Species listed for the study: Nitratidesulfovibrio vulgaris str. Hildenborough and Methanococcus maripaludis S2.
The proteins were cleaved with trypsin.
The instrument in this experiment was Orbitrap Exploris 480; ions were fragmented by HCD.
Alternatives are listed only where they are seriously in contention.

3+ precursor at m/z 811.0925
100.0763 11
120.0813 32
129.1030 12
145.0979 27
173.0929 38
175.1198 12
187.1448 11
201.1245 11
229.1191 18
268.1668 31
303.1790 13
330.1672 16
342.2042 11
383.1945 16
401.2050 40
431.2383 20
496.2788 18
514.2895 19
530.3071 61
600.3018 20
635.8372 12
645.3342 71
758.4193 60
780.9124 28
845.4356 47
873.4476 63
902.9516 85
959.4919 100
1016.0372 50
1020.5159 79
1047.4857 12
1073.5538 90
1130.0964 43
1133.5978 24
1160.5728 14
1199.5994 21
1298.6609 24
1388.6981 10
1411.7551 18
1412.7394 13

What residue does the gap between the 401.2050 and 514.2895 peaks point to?
Peak-to-peak difference 113.0845; matches leucine or isoleucine (L/I), residue mass 113.0841.

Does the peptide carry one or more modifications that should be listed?
None to report.

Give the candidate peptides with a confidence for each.
ATLDLLDEGRDVLFDIDVQGAR
How sure: 99%

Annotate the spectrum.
[(175.1198, "y1 +R"), (303.1790, "y3 +GA"), (431.2383, "y4 +Q"), (530.3071, "y5 +V"), (645.3342, "y6 +D"), (758.4193, "y7 +I"), (873.4476, "y8 +D"), (1020.5159, "y9 +F"), (1133.5978, "y10 +L"), (780.9124, "y14²⁺"), (845.4356, "y15²⁺ +E"), (902.9516, "y16²⁺ +D"), (959.4919, "y17²⁺ +L"), (1016.0372, "y18²⁺ +L"), (1073.5538, "y19²⁺ +D"), (1130.0964, "y20²⁺ +L"), (173.0929, "b2 +AT"), (401.2050, "b4 +LD"), (514.2895, "b5 +L"), (1199.5994, "b11"), (600.3018, "b11²⁺"), (1298.6609, "b12 +V"), (1411.7551, "b13 +L"), (268.1668, "b3-H2O"), (383.1945, "b4-H2O"), (496.2788, "b5-H2O"), (145.0979, "a2"), (201.1245, "internal LD-CO"), (229.1191, "internal LD"), (330.1672, "internal TLD"), (342.2042, "internal LDL"), (120.0813, "Imm-F")]

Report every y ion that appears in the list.
y1, y3, y4, y5, y6, y7, y8, y9, y10, y14, y15, y16, y17, y18, y19 and y20.

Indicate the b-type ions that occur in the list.
b2, b4, b5, b11, b12 and b13.

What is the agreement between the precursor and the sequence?
The deviation from the calculated m/z of 811.0870 is +6.8 ppm.

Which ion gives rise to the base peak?
m/z 959.4919 is labelled y17²⁺, which refers to the last 17 residues (LDEGRDVLFDIDVQGAR), charge 2+.